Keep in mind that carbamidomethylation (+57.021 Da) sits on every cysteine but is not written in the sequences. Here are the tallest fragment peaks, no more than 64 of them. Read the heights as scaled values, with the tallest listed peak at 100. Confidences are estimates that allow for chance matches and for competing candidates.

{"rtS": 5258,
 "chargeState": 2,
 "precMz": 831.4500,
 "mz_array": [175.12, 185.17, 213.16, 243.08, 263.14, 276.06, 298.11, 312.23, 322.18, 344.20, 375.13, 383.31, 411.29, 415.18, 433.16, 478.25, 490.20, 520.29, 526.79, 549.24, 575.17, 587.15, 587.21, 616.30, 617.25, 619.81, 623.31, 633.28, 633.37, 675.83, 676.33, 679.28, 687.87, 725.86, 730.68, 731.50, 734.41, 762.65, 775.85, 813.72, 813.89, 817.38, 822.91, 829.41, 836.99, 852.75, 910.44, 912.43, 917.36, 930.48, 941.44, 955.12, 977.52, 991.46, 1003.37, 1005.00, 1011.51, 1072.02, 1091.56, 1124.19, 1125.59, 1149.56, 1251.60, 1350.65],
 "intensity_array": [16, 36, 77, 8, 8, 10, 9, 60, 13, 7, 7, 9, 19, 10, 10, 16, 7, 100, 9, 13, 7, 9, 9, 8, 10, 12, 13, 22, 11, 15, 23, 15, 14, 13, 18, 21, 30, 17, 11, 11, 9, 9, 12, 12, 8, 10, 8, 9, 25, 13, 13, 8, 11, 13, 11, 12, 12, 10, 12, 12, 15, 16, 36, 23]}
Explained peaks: 175.12 y1; 322.18 y2; 520.29 y4; 633.37 y5; 734.41 y6; 1091.56 y9; 1251.60 y10; 1350.65 y11; 675.83 y11²⁺; 213.16 b2; 312.23 b3; 411.29 b4; 910.44 b8-H2O; 1011.51 b9-H2O; 185.17 a2; 676.33 y11²⁺ isotope
Ranked matches:
1) VLVVCS[+27.9949]ELTIPTFR (confidence 85%)
PTMs: formylation on S6; Calculated monoisotopic mass: 1660.8858 Da; Precursor error: -0.2 ppm; Intensity explained: 47%; Bonds covered: 9 of 13; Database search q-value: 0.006; Order not shown by the fragments: V1-L2, S6-L8, P11-T12

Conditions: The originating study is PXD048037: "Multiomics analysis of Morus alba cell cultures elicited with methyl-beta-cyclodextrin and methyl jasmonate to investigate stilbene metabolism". The sample was prepared from Morus alba. Sample conditions: material: suspension culture cells; extract: total protein, phenol extraction, tryptic digest; time: 24 h. Digestion protease: trypsin. Which instrument and fragmentation? 6550 iFunnel Q-TOF LC/MS and CID.